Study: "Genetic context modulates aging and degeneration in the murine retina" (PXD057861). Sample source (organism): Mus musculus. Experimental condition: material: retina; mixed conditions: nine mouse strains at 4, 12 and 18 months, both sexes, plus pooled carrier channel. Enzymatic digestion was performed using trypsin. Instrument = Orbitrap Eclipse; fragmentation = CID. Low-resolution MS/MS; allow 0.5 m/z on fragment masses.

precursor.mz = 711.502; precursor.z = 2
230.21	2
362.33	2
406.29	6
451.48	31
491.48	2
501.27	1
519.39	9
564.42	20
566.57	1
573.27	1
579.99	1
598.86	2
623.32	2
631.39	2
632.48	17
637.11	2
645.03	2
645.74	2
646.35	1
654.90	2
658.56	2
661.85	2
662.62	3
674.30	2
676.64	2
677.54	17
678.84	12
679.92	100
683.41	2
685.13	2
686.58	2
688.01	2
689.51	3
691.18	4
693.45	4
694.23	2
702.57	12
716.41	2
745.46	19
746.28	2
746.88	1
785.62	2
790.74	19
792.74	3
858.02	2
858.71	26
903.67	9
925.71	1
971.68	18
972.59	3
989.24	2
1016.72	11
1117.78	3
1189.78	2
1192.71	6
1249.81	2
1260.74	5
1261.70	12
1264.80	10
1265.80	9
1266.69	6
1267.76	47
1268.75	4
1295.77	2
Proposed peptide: [+304.2071]-TLLLLLK[+304.2071] - 0.85 / [+304.2071]-TLILLLK[+304.2071] - 0.10
The I/L forms fit the peaks equally well.
Modifications: a TMTpro tag on the N-terminus and a TMTpro tag on K7 | Theoretical neutral mass: 1420.9878 Da | Observed mass: 1420.989 Da
Peak labels for the leading candidate: 406.29: b_1; 451.48: y_1; 491.48: a_2; 519.39: b_2; 564.42: y_2; 632.48: b_3; 677.54: y_3; 702.57: p-H2O²⁺; 745.46: b_4; 746.28: b_4+i; 790.74: y_4; 858.71: b_5; 903.67: y_5; 971.68: b_6; 972.59: b_6+i; 1016.72: y_6